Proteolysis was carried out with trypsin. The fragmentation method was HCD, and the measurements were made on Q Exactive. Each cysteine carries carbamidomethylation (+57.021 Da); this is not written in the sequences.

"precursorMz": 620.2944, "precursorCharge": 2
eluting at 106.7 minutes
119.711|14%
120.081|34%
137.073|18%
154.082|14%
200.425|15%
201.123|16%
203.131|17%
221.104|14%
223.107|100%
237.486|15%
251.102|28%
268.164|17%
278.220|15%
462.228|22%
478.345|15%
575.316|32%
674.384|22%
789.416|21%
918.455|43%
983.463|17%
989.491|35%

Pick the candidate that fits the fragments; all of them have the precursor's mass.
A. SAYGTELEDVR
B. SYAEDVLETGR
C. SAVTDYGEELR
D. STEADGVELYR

Best fit: B

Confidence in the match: 0.99
Fragment ions:
mz,ion
223.107,a_2
251.102,b_2
462.228,y_4
575.316,y_5
674.384,y_6
789.416,y_7
918.455,y_8
989.491,y_9